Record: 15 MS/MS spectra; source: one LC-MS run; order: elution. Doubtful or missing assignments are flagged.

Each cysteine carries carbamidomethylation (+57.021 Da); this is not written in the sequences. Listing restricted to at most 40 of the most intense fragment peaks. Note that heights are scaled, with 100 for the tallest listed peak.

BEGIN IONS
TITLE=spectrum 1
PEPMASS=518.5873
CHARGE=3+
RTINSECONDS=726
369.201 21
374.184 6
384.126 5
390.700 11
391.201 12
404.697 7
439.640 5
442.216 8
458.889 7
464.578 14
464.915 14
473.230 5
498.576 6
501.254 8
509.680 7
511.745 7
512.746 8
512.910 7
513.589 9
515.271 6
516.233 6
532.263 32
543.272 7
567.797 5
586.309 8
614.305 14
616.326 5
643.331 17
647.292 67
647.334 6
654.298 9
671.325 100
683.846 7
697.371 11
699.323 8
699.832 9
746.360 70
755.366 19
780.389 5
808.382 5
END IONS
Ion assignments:
| m/z | ion |
|---|---|
| 369.201 | y3 |
| 404.697 | b7 2+ |
| 442.216 | y7 2+ |
| 511.745 | b9 2+ |
| 512.910 | parent-NH3 3+ |
| 515.271 | a4 |
| 532.263 | y4 |
| 543.272 | b4 |
| 586.309 | a5 |
| 614.305 | b5 |
| 643.331 | a6 |
| 647.292 | y5 |
| 654.298 | b6-NH3 |
| 671.325 | b6 |
| 699.323 | y12 2+ |
| 746.360 | y6 |
| 780.389 | a7 |
| 808.382 | b7 |
Leading candidate: RAWEAGHVDYHGR (confident)

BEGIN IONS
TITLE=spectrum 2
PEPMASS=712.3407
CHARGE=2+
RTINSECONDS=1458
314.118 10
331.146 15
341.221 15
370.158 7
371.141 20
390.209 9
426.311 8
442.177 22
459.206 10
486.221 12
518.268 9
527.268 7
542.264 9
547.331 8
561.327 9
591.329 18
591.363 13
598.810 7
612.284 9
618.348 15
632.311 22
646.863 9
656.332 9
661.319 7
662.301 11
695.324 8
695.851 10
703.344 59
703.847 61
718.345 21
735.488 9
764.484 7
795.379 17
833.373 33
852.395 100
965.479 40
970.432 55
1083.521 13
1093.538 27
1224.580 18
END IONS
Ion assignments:
| m/z | ion |
|---|---|
| 314.118 | b3-NH3 |
| 331.146 | b3 |
| 370.158 | b4-H2O |
| 371.141 | b4-NH3 |
| 390.209 | y3 |
| 442.177 | b5-NH3 |
| 459.206 | b5 |
| 518.268 | y4 |
| 612.284 | b7-NH3 |
| 632.311 | y5 |
| 795.379 | y6 |
| 852.395 | y7 |
| 965.479 | y8 |
| 1093.538 | y10 |
| 1224.580 | y11 |
Leading candidate: QAMGAIGYNQSQR (confident)

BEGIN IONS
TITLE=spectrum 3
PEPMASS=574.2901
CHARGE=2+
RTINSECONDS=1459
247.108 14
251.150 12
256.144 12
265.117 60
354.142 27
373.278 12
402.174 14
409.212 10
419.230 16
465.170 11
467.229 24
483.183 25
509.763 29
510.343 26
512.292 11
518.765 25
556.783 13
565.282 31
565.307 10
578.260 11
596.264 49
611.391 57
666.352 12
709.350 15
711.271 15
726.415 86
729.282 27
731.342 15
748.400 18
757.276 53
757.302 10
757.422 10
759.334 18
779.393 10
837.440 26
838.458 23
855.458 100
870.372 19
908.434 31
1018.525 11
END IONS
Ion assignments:
| m/z | ion |
|---|---|
| 251.150 | internal HL |
| 265.117 | a2 |
| 354.142 | internal DTH |
| 373.278 | y3 |
| 419.230 | y7-H2O 2+ |
| 467.229 | internal DTHL |
| 483.183 | internal EDTH |
| 509.763 | y8 2+ |
| 510.343 | y4 |
| 565.282 | parent-H2O 2+ |
| 611.391 | y5 |
| 726.415 | y6 |
| 757.276 | b6-H2O |
| 837.440 | y7-H2O |
| 855.458 | y7 |
| 870.372 | b7-H2O |
| 1018.525 | y8 |
Leading candidate: EYEDTHLLK (confident)

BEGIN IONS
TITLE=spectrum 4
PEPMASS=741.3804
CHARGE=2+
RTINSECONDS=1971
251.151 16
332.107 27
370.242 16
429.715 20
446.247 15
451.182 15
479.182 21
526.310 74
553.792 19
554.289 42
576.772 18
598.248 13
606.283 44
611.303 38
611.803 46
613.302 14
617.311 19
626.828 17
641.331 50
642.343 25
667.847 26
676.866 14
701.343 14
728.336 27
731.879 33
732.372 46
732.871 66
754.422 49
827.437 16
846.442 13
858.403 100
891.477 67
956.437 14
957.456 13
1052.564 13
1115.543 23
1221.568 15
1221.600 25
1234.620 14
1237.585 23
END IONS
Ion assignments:
| m/z | ion |
|---|---|
| 251.151 | internal HI |
| 446.247 | y7 2+ |
| 526.310 | y4 |
| 553.792 | y9 2+ |
| 611.303 | y10 2+ |
| 611.803 | y10 2+ isotope |
| 641.331 | y5 |
| 667.847 | y11 2+ |
| 728.336 | b6 |
| 732.372 | parent-H2O 2+ |
| 732.871 | parent-NH3 2+ |
| 754.422 | y6 |
| 891.477 | y7 |
| 956.437 | b8 |
| 1221.600 | y10 |
Leading candidate: FLDSQHIDHLTR (confident)

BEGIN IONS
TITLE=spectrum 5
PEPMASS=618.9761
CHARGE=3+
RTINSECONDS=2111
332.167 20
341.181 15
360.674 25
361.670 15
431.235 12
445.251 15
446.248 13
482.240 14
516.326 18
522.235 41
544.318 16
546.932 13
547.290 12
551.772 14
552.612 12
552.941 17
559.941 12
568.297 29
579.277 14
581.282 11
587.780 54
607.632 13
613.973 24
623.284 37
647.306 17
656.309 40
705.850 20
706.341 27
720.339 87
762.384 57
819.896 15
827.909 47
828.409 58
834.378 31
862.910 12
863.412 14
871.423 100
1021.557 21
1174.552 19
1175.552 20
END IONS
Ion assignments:
| m/z | ion |
|---|---|
| 332.167 | b3 |
| 341.181 | internal PDK |
| 360.674 | y6 2+ |
| 431.235 | internal SMLV |
| 445.251 | b4 |
| 516.326 | a5 |
| 522.235 | y4 |
| 544.318 | b5 |
| 568.297 | b10 2+ |
| 579.277 | y10-NH3 2+ |
| 581.282 | y15 3+ |
| 587.780 | y10 2+ |
| 623.284 | y5 |
| 647.306 | y11-H2O 2+ |
| 656.309 | y11 2+ |
| 705.850 | y12 2+ |
| 720.339 | y6 |
| 762.384 | y13 2+ |
| 827.909 | y14 2+ |
| 828.409 | y14 2+ isotope |
| 834.378 | y7 |
| 862.910 | y15-NH3 2+ |
| 863.412 | y15-NH3 2+ isotope |
| 871.423 | y15 2+ |
| 1021.557 | b9 |
| 1174.552 | y10 |
| 1175.552 | y10 isotope |
Leading candidate: LSMLVHPDKNPTMTDR (confident)

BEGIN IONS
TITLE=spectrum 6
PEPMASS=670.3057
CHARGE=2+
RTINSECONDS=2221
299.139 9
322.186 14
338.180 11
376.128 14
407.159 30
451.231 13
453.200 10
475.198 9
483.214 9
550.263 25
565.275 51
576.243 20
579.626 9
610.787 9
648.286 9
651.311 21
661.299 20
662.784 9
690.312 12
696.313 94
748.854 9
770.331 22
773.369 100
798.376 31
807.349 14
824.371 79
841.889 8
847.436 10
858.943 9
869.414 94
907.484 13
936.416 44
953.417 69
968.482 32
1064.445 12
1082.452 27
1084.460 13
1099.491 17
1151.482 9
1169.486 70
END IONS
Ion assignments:
| m/z | ion |
|---|---|
| 322.186 | y2 |
| 451.231 | y3 |
| 565.275 | y4 |
| 576.243 | y9-H2O 2+ |
| 661.299 | parent-H2O 2+ |
| 696.313 | y5 |
| 807.349 | y6-NH3 |
| 824.371 | y6 |
| 953.417 | y7 |
| 1064.445 | y8-H2O |
| 1082.452 | y8 |
| 1151.482 | y9-H2O |
| 1169.486 | y9 |
Leading candidate: GISEEQMNEFR (confident)

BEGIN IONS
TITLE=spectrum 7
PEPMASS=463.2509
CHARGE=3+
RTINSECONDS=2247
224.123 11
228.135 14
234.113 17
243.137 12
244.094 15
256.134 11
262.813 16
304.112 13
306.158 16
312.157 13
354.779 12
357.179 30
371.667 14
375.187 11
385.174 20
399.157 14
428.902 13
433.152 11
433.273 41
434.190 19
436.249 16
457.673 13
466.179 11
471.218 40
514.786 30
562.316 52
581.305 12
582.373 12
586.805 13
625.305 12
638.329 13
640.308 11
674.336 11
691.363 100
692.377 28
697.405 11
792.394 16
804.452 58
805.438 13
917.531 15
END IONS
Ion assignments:
| m/z | ion |
|---|---|
| 228.135 | b2 |
| 244.094 | internal DQ |
| 357.179 | internal IDQ |
| 433.273 | y4 |
| 471.218 | b4 |
| 514.786 | y9-NH3 2+ |
| 562.316 | y5 |
| 674.336 | y6-NH3 |
| 691.363 | y6 |
| 804.452 | y7 |
| 917.531 | y8 |
Leading candidate: NIDQIIEEGTKK (confident)

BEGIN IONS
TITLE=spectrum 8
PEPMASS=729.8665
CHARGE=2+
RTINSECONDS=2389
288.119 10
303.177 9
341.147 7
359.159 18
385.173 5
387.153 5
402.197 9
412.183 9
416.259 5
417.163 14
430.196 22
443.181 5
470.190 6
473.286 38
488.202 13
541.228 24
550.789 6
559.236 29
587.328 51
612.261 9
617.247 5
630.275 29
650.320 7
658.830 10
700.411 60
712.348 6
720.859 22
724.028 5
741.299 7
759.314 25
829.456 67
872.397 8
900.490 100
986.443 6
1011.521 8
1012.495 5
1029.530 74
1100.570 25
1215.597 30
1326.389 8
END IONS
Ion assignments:
| m/z | ion |
|---|---|
| 288.119 | internal ATD |
| 303.177 | y2 |
| 341.147 | b4-H2O |
| 359.159 | b4 |
| 387.153 | internal DAEA |
| 402.197 | a5 |
| 412.183 | b5-H2O |
| 416.259 | y3 |
| 417.163 | internal TDAE |
| 430.196 | b5 |
| 473.286 | y4 |
| 541.228 | b6-H2O |
| 550.789 | y10 2+ |
| 559.236 | b6 |
| 587.328 | y5 |
| 612.261 | b7-H2O |
| 630.275 | b7 |
| 650.320 | y12-NH3 2+ |
| 658.830 | y12 2+ |
| 700.411 | y6 |
| 720.859 | parent-H2O 2+ |
| 741.299 | b8-H2O |
| 759.314 | b8 |
| 829.456 | y7 |
| 872.397 | b9 |
| 900.490 | y8 |
| 986.443 | b10 |
| 1011.521 | y9-H2O |
| 1012.495 | y9-NH3 |
| 1029.530 | y9 |
| 1100.570 | y10 |
| 1215.597 | y11 |
Leading candidate: AATDAEAELNGLQR (confident)

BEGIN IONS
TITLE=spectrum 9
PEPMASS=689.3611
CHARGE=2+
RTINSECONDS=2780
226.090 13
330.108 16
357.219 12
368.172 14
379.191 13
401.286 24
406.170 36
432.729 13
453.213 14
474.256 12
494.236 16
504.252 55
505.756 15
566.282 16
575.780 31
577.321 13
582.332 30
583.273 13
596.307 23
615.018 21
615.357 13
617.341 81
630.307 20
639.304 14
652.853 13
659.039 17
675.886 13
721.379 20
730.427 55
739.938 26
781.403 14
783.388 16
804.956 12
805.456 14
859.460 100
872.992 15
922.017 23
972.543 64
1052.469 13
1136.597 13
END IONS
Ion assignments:
| m/z | ion |
|---|---|
| 406.170 | b3 |
| 504.252 | y4 |
| 617.341 | y5 |
| 730.427 | y6 |
| 859.460 | y7 |
| 972.543 | y8 |
Leading candidate: NQYIELINQSR (confident)

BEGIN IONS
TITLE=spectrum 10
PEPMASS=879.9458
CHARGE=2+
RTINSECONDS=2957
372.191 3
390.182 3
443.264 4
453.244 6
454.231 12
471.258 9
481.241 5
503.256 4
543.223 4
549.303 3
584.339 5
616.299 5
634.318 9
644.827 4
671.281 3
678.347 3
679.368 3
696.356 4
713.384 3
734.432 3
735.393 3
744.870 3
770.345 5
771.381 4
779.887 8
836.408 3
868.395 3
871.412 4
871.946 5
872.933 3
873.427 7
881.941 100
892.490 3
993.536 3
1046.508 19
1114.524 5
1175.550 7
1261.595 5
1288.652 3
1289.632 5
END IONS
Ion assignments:
| m/z | ion |
|---|---|
| 372.191 | b4 |
| 443.264 | a5 |
| 453.244 | b5-H2O |
| 454.231 | b5-NH3 |
| 471.258 | b5 |
| 481.241 | y5 |
| 584.339 | b6 |
| 644.827 | y12 2+ |
| 696.356 | b7-NH3 |
| 713.384 | b7 |
| 771.381 | y15-NH3 2+ |
| 779.887 | y15 2+ |
| 1046.508 | y10 |
| 1175.550 | y11 |
| 1288.652 | y12 |
Leading candidate: SIGNVIEPSHMIYGGGK (probable)

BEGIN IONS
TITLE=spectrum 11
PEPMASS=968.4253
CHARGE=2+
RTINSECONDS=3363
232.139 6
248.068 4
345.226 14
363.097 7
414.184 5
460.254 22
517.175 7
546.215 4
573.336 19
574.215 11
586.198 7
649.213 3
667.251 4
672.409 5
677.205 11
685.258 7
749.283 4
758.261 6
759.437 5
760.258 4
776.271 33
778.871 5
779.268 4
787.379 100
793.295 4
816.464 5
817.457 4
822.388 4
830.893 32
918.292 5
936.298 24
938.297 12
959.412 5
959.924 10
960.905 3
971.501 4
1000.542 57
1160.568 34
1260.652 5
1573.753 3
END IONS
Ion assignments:
| m/z | ion |
|---|---|
| 232.139 | y2 |
| 248.068 | a2 |
| 363.097 | b3 |
| 414.184 | internal PGCV |
| 517.175 | b5 |
| 574.215 | internal PGCVC |
| 677.205 | b6 |
| 758.261 | b7-H2O |
| 776.271 | b7 |
| 778.871 | y15-NH3 2+ |
| 787.379 | y15 2+ |
| 822.388 | y16-NH3 2+ |
| 830.893 | y16 2+ |
| 918.292 | b8-H2O |
| 936.298 | b8 |
| 959.412 | parent-H2O 2+ |
| 959.924 | parent-NH3 2+ |
| 1000.542 | y10 |
| 1160.568 | y11 |
| 1573.753 | y15 |
Leading candidate: DCSPGCVCPTGSVIDVGR (probable)

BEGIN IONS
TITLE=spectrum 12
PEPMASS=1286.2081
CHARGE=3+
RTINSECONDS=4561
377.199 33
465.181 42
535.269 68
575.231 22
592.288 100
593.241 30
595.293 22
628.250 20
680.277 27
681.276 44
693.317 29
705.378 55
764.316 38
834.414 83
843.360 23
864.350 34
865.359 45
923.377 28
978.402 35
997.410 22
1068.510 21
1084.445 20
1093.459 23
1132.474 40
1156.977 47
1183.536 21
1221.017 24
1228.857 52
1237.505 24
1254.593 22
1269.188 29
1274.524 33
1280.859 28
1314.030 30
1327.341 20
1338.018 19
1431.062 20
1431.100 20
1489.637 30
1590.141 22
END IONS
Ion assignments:
| m/z | ion |
|---|---|
| 377.199 | y3 |
| 535.269 | y5 |
| 592.288 | y6 |
| 705.378 | y7 |
| 834.414 | y8 |
| 1068.510 | y10 |
| 1183.536 | y11 |
| 1254.593 | y12 |
| 1314.030 | y23 2+ |
Leading candidate: MYQQTYSGASLTQHNDVCQNEM[+15.9949]ADAYELGSAMAR (likely); else M[+15.9949]YQQTYSGASLTQHNDVCQNEMADAYELGSAMAR (unlikely)
The peaks do not settle the modification site.

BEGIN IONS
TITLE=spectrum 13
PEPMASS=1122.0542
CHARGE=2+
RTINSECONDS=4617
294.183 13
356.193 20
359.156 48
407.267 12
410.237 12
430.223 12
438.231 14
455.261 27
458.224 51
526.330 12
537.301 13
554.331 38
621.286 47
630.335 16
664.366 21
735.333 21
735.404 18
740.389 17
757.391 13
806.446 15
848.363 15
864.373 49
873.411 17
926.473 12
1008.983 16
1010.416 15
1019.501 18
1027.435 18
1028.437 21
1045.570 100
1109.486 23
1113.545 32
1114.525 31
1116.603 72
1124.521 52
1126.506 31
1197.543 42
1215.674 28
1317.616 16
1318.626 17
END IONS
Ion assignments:
| m/z | ion |
|---|---|
| 294.183 | y2 |
| 356.193 | b3 |
| 438.231 | b4-NH3 |
| 455.261 | b4 |
| 537.301 | b5-NH3 |
| 554.331 | b5 |
| 740.389 | b7 |
| 757.391 | y6 |
| 926.473 | b8 |
| 1113.545 | parent-NH3 2+ |
| 1317.616 | y11 |
| 1318.626 | y11 isotope |
Leading candidate: LNQVVADWGNQNFQFSTFK (probable)

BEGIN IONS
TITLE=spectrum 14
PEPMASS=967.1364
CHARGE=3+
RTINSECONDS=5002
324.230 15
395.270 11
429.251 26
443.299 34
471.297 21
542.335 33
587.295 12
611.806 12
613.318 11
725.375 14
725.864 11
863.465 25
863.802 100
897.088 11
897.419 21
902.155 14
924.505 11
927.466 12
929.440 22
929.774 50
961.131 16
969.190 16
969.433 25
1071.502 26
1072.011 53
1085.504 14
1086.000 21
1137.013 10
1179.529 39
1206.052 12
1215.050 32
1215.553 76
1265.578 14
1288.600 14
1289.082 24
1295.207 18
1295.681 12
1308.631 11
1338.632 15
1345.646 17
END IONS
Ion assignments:
| m/z | ion |
|---|---|
| 324.230 | b3 |
| 429.251 | internal PLFA |
| 443.299 | a4 |
| 471.297 | b4 |
| 542.335 | b5 |
| 897.088 | y24 3+ |
| 897.419 | y24 3+ isotope |
| 924.505 | y8 |
| 929.440 | y25 3+ |
| 929.774 | y25 3+ isotope |
| 961.131 | parent-H2O 3+ |
| 1085.504 | y19 2+ |
| 1086.000 | y19 2+ isotope |
| 1179.529 | y21 2+ |
| 1206.052 | y22-H2O 2+ |
| 1215.050 | y22 2+ |
| 1215.553 | y22 2+ isotope |
| 1288.600 | y23 2+ |
| 1308.631 | y11 |
Leading candidate: LPLFASTSDDGTCIISHCSVYSDLLK (possible)

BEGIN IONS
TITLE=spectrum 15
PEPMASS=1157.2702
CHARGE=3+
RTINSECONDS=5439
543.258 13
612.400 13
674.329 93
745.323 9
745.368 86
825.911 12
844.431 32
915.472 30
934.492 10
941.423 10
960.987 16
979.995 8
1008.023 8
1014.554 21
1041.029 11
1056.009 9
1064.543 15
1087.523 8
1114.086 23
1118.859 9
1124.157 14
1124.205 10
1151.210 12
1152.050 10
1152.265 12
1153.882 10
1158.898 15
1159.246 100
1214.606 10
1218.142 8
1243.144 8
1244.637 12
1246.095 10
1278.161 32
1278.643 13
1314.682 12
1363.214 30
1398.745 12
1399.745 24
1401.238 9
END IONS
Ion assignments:
| m/z | ion |
|---|---|
| 674.329 | y5 |
| 745.368 | y6 |
| 844.431 | y7 |
| 915.472 | y8 |
| 1014.554 | y9 |
| 1087.523 | y20 2+ |
| 1152.050 | y21-H2O 2+ |
| 1244.637 | y11 |
| 1246.095 | y23 2+ |
| 1278.161 | b24 2+ |
| 1363.214 | b26 2+ |
| 1398.745 | b27 2+ |
Leading candidate: LKPPFPADIGLFGCPTTVTNVETVAVAPEICR (probable)

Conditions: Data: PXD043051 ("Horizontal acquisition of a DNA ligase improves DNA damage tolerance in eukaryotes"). The sample was sourced from Adineta vaga. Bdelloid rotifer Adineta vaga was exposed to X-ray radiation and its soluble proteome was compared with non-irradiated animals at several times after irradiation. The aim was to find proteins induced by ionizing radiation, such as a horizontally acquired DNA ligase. Sample details: material: whole animal soluble protein extract. For digestion, trypsin was used. MS instrument: timsTOF Pro.